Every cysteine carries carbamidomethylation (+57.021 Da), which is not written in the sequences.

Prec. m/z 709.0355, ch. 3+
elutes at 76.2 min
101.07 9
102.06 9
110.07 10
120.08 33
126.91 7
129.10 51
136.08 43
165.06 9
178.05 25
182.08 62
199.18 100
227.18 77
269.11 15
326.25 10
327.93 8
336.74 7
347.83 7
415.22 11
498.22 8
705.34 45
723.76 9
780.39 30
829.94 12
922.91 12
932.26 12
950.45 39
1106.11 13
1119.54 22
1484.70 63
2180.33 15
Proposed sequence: LLVVTDPRADHQPLTEASY
Assignment confidence: 0.90
Could also be: n/a
Mods: none; Molecular formula: C94H149N25O31; Monoisotopic mass: 2124.0851 Da; Intensity explained: 63%; Backbone bonds with an ion: 6 of 18; Precursor neutral mass: 2124.085 Da; Order not fixed by the main ion series: V4-D6, P7-Q12, P13-A17
Explained peaks: immonium Q (101.07), immonium E (102.06), immonium H (110.07), immonium Y (136.08), y1 (182.08), a2 (199.18), b2 (227.18), y2 (269.11), b3 (326.25), internal-VVTD (415.22), internal-PRADHQ (705.34), y7 (780.39), y13 (1484.70)

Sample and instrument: The sample material stems from Mus musculus. Enzyme field: none; sample not digested. Instrument: Q Exactive.